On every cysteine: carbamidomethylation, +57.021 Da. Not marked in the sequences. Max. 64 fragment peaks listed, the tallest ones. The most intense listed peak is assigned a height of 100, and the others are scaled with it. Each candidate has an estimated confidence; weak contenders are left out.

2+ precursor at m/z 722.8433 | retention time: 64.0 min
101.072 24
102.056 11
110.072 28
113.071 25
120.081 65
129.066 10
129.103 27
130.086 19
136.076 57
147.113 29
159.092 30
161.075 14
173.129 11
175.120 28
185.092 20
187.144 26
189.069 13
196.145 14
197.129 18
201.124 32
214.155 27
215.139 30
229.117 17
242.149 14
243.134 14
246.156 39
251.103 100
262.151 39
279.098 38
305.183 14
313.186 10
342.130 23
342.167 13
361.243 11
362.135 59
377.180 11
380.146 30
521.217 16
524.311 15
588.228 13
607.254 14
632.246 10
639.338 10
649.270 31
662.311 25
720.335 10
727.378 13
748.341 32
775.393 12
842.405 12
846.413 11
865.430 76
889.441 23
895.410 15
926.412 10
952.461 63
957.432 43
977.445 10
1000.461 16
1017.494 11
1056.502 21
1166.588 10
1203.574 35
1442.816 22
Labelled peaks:
| m/z | ion |
|---|---|
| 102.056 | immonium E |
| 129.103 | y1-H2O |
| 130.086 | y1-NH3 |
| 136.076 | immonium Y |
| 147.113 | y1 |
| 251.103 | a2 |
| 279.098 | b2 |
| 342.130 | int PED |
| 361.243 | y3 |
| 362.135 | b3-H2O |
| 380.146 | b3 |
| 524.311 | y4 |
| 639.338 | y5 |
| 865.430 | y7 |
| 952.461 | y8 |
| 1166.588 | y10 |
Best candidate: DYTLSPEDYTLK (prob. 99%)
Molecular formula: C65H97N13O24 | Backbone bonds with an ion: 8 of 11

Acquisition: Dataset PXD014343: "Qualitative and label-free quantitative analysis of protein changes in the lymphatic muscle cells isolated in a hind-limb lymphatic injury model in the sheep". Sampled organism(s): Ovis aries. Sample conditions: material: primary lymphatic muscle cells (cultured); medium: DMEM high glucose with 10% fetal bovine serum; pooling: cells pooled from three sheep by leg of origin. The digestion used trypsin. MS instrument: Q Exactive.